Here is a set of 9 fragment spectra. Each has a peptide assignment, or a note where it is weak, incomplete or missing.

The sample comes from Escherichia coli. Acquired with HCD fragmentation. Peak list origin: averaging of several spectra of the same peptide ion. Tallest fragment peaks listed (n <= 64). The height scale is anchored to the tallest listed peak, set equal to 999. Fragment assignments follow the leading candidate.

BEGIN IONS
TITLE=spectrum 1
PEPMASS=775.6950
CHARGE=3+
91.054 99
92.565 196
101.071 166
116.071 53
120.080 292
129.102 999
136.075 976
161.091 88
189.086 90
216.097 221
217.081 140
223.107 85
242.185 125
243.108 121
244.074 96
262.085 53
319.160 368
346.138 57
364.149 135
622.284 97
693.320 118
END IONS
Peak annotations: y3 at 319.16, y6 at 622.28, y7 at 693.32, b2 at 189.09, a2 at 161.09, int. SQ at 216.10, int. SE at 217.08, int. LK at 242.19, int. NQ at 243.11, int. ASC-H2O at 244.07, int. ASC at 262.09, int. SEF-H2O at 346.14, int. SEF at 364.15, imm Q at 101.07, imm F at 120.08, imm Y at 136.08
Proposed peptide: TSYSEFLSQLANQYASCLKGD
P(correct): 0.60

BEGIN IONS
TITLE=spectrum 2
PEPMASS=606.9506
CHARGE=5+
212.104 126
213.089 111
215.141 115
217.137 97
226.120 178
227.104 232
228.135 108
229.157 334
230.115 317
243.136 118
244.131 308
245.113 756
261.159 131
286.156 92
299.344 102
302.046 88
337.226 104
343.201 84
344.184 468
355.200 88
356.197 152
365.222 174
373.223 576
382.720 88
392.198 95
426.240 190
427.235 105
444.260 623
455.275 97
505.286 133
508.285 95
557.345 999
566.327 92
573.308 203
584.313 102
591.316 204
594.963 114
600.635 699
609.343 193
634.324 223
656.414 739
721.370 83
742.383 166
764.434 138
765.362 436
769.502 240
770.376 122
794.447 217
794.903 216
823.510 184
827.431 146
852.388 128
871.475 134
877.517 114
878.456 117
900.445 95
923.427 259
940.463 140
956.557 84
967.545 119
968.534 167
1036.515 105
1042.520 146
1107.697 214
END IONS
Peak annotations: y3 at 373.22, y4 at 444.26, y5 at 557.35, y6 at 656.41, y7 at 769.50, y10 at 1107.70, y15^2 at 823.51, b3 at 244.13, b6 at 591.32, y3-NH3 at 356.20, y4-NH3 at 427.24, b3-H2O at 226.12, b6-H2O at 573.31
Proposed peptide: TAAFSLPLLQN(+0.98)LDPELKAPQILVLAPTR
P(correct): 0.90
Calculated monoisotopic mass: 3029.7165 Da; Taxon: Escherichia coli

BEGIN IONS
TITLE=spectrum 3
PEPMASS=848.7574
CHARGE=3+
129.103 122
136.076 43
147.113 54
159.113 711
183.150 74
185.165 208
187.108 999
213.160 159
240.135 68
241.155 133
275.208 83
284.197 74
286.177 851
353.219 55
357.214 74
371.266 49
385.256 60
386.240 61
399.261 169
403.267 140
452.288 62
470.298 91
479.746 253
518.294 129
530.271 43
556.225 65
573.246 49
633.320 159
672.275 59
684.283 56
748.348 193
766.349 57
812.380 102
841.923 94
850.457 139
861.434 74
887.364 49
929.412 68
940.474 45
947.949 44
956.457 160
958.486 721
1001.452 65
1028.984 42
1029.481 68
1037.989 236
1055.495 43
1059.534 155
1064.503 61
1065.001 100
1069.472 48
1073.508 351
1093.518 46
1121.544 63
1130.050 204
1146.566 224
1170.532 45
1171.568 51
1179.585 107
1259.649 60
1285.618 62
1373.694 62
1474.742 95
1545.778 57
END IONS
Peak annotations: y1 at 147.11, y2 at 275.21, y3 at 403.27, y4 at 518.29, y5 at 633.32, y6 at 748.35, y7 at 861.43, y8 at 958.49, y8^2 at 479.75, y9 at 1059.53, y9^2 at 530.27, y10 at 1146.57, y11 at 1259.65, y12 at 1373.69, y13 at 1474.74, y14 at 1545.78, y15^2 at 841.92, y19^2 at 1037.99, y20^2 at 1073.51, y21^2 at 1130.05, y22^2 at 1179.59, b2 at 187.11, b3 at 286.18, b4 at 399.26, b5 at 470.30, b12 at 1171.57, b13 at 1285.62, y1-H2O at 129.10, y3-H2O at 385.26, y3-NH3 at 386.24, y8-H2O at 940.47, y19-H2O^2 at 1028.98, y19-NH3^2 at 1029.48, y20-H2O^2 at 1064.50, y20-NH3^2 at 1065.00, y21-NH3^2 at 1121.54, b5-H2O at 452.29, a2 at 159.11, a4 at 371.27, int. VI-CO at 185.17, int. VI at 213.16, int. VIA at 284.20, int. PIDDD at 556.23, int. PIDDDQ at 684.28, imm Y at 136.08
Proposed peptide: SVVIAYGGDHATNLSTPIDDDQKK
P(correct): 0.99
Calculated monoisotopic mass: 2543.2504 Da

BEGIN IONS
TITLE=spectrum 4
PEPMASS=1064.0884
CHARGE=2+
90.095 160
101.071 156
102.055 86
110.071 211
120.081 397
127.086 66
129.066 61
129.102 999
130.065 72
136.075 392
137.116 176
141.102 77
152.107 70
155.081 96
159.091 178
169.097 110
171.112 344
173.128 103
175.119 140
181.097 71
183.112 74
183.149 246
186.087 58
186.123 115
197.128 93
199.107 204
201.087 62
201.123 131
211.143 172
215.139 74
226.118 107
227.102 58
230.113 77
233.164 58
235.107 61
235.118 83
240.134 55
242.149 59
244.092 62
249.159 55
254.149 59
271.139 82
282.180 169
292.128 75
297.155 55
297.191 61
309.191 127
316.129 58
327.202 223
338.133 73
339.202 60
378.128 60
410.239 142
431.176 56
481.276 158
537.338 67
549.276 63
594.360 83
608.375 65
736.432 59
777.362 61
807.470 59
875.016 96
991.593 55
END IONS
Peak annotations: b2 at 199.11, b3 at 327.20, b5 at 537.34, b6 at 608.38, b7 at 736.43, b8 at 807.47, b10 at 991.59, b2-H2O at 181.10, b3-H2O at 309.19, a2 at 171.11, int. AQA at 271.14, int. PIA at 282.18, int. DDF at 378.13, int. PIAQ at 410.24, int. SLDD at 431.18, int. PIAQA at 481.28, int. PIAQAL at 594.36, imm Q at 101.07, imm E at 102.06, imm F at 120.08
Proposed peptide: TPKPIAQALAEGKSLDDFLI
P(correct): 0.90
Calculated monoisotopic mass: 2126.1623 Da; Taxon: Escherichia coli

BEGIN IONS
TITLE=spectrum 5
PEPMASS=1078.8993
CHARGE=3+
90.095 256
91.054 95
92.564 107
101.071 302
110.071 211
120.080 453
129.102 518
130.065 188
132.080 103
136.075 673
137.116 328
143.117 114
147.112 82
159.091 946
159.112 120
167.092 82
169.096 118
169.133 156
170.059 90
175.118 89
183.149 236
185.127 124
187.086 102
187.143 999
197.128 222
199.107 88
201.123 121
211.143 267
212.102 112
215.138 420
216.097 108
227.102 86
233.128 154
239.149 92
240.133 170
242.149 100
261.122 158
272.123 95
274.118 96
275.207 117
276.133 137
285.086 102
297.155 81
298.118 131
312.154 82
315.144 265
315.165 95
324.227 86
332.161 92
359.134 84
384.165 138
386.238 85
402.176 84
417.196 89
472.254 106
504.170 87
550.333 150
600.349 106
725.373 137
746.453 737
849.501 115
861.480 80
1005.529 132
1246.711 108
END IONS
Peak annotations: y1 at 147.11, y2 at 275.21, y4 at 550.33, y6 at 746.45, y7 at 861.48, y11 at 1246.71, y15^2 at 849.50, b2 at 215.14, b4 at 417.20, y1-H2O at 129.10, y3-NH3 at 386.24, b2-H2O at 197.13, a2 at 187.14, int. PL-CO at 183.15, int. LS at 201.12, int. PL at 211.14, int. QS at 216.10, int. YP-CO at 233.13, int. LQ at 242.15, int. YP at 261.12, int. DGV at 272.12, int. FQ at 276.13, int. QSV-H2O at 297.16, int. DPV at 312.15, int. WQ at 315.14, int. QSV at 315.17, int. PLL at 324.23, int. WDG at 359.13, int. WQS-H2O at 384.17, int. WQS at 402.18, int. PVFQ at 472.25, int. SDWD at 504.17, int. PVFQK at 600.35, imm Q at 101.07, imm F at 120.08, imm Y at 136.08, imm W at 159.09
Proposed peptide: TLSDWDGVWQSVYPLLQSGKLDPVFQKK
P(correct): 0.90
Calculated monoisotopic mass: 3233.6761 Da; Taxon: Escherichia coli

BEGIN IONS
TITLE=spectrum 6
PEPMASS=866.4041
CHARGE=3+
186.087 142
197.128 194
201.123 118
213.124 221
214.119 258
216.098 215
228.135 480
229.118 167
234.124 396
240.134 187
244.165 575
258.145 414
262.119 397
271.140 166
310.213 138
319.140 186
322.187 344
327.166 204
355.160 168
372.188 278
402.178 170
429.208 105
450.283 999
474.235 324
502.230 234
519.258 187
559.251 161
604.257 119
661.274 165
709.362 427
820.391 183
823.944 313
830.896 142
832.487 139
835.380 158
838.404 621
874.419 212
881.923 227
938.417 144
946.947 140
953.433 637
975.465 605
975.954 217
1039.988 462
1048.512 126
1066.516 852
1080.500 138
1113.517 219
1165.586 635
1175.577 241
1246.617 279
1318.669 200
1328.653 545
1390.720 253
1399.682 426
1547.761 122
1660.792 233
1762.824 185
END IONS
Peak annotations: y3 at 450.28, y6 at 709.36, y7 at 838.40, y8 at 953.43, y9 at 1066.52, y10 at 1165.59, y11 at 1328.65, y12 at 1399.68, y15 at 1660.79, y15^2 at 830.90, y17^2 at 946.95, y18^2 at 975.47, b3 at 258.15, y7-H2O at 820.39, y9-H2O at 1048.51, b3-H2O at 240.13, b4-H2O at 355.16, b5-H2O at 502.23, b6-H2O at 559.25, int. GAG at 186.09, int. LD-CO at 201.12, int. TGG at 216.10, int. LD at 229.12, int. GGF at 262.12, y18^2 iso1 at 975.95
Proposed peptide: TGVN(+0.98)FGAGMTGGFAYVLDESGDFRK
P(correct): 0.99
Calculated monoisotopic mass: 2596.1904 Da; Taxon: Escherichia coli

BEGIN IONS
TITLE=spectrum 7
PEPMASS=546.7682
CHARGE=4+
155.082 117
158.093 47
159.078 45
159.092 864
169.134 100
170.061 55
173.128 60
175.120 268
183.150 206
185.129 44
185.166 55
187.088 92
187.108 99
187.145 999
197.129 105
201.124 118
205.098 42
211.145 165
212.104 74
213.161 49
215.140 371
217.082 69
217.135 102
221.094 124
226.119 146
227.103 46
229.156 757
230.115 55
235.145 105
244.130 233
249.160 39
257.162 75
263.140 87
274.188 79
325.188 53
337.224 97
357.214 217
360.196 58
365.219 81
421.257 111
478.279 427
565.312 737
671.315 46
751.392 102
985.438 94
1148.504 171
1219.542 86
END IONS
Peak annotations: y1 at 175.12, y2 at 274.19, y3 at 421.26, y4 at 478.28, y5 at 565.31, y6 at 751.39, b2 at 215.14, y1-NH3 at 158.09, y2-NH3 at 257.16, b2-H2O at 197.13, b3-H2O at 360.20, a2 at 187.15, int. AL at 185.13, int. GF at 205.10, int. TD at 217.08, int. YG at 221.09, imm W at 159.09
Proposed peptide: TLYGALEHNFTDAWSGFVR
P(correct): 0.90
Calculated monoisotopic mass: 2183.0436 Da; Taxon: Escherichia coli

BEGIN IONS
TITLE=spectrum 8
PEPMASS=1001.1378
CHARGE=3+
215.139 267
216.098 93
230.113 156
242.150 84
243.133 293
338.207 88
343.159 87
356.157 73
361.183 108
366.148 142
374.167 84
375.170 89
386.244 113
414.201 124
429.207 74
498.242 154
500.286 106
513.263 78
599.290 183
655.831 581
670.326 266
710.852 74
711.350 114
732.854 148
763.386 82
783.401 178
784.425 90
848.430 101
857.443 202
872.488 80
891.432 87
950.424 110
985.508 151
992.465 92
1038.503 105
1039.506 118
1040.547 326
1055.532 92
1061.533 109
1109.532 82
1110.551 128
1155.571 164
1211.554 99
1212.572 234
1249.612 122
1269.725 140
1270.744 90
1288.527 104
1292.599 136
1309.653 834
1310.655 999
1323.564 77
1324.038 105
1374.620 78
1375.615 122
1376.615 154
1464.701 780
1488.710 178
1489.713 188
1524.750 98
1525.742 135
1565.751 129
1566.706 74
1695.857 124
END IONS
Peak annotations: y3 at 361.18, y4 at 498.24, y5 at 599.29, y6 at 670.33, y7 at 783.40, y10 at 1040.55, y11 at 1155.57, y13 at 1309.65, y15 at 1524.75, b4 at 374.17, y14-NH3^2 at 710.85, b4-H2O at 356.16, int. ALG at 242.15, int. C(+57.02)LT at 375.17, y14-NH3^2 iso1 at 711.35, y13 iso1 at 1310.66, y15 iso1 at 1525.74
Proposed peptide: TANSMN(+0.98)C(+57.02)LTEALGLSQPGN(+0.98)GSLLATHADR
P(correct): 0.55
Also possible: TANSMNC(+57.02)LTEALGLSQ(+0.98)PGN(+0.98)GSLLATHADR (0.30)
Taxon: Escherichia coli

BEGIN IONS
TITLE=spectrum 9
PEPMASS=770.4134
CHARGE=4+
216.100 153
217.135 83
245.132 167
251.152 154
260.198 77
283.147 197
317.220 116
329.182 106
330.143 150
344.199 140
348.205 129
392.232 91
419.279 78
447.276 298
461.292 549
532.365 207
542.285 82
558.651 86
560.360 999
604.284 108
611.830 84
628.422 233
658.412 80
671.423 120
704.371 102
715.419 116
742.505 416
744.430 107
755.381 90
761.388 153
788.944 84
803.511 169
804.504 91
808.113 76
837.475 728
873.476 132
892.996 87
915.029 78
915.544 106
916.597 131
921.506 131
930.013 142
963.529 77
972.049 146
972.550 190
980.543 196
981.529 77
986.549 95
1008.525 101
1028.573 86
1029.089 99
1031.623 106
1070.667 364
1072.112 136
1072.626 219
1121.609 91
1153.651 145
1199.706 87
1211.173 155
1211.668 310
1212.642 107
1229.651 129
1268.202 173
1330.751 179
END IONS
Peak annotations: y2 at 260.20, y8 at 803.51, y9 at 916.60, y10 at 1031.62, y17^2 at 915.03, y18^2 at 972.55, y19^2 at 1029.09, y20^2 at 1072.63, y20^3 at 715.42, y22^2 at 1211.67, y22^3 at 808.11, y23^2 at 1268.20, b3 at 329.18, y18-H2O^2 at 963.53, b7-NH3 at 755.38, y8 iso1 at 804.50, y17^2 iso1 at 915.54
Proposed peptide: TINSQLDYSLN(+0.98)SLKVQNQDLGSGKLTLK
P(correct): 0.60
Also possible: TINSQLDYSLNSLKVQN(+0.98)QDLGSGKLTLK (0.20); TIN(+0.98)SQLDYSLNSLKVQNQDLGSGKLTLK (0.10)
Taxon: Escherichia coli